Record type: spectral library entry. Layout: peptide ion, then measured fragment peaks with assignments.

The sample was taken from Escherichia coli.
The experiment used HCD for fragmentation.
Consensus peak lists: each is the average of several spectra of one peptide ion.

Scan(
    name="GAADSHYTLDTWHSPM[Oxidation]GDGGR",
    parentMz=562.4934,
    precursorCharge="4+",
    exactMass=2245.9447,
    MZ=[101.071, 110.072, 120.081, 129.066, 129.102, 132.066, 136.076, 147.113, 155.081, 159.092, 170.093, 175.120, 178.054, 187.108, 209.128, 227.139, 237.124, 245.150, 289.162, 297.134, 310.177, 325.129, 333.188, 351.167, 353.153, 383.167, 393.157, 446.272, 456.194, 461.212, 465.198, 546.233, 553.283, 574.226, 575.314, 608.762, 641.300, 644.946, 657.267, 664.288, 666.274, 675.278, 677.287, 683.284, 685.638, 700.966, 705.297, 706.969, 728.331, 738.379, 773.340, 773.844, 792.329, 800.463, 822.868, 835.395, 852.421, 854.872, 855.371, 865.405, 876.413, 878.423, 903.383, 929.389],
    intensity=[100, 55, 8, 62, 22, 10, 23, 11, 12, 19, 19, 14, 11, 8, 23, 14, 9, 22, 31, 38, 11, 25, 11, 10, 9, 10, 8, 14, 10, 11, 19, 9, 9, 11, 17, 13, 32, 11, 11, 8, 13, 8, 9, 14, 17, 13, 39, 28, 23, 20, 10, 13, 32, 46, 13, 9, 54, 12, 15, 9, 13, 18, 11, 11],
    annotation=["a2", "imm H", "", "b2", "", "", "imm Y", "", "", "imm W", "", "y1", "", "", "", "", "", "", "y3", "", "", "", "", "", "y7++", "", "", "", "y9-H2O++", "y5", "y9++", "", "", "", "", "y11++", "y7-CH4SO", "y17+++", "y12-H2O++", "", "y12++", "", "", "y18+++", "", "", "y7", "y19+++", "y8-CH4SO", "", "y14++", "y14++ 13C", "y8", "", "y15-CH4SO++", "", "", "y15++", "y15++ 13C", "", "", "", "", "y9"]
)
Certainty: high, 99%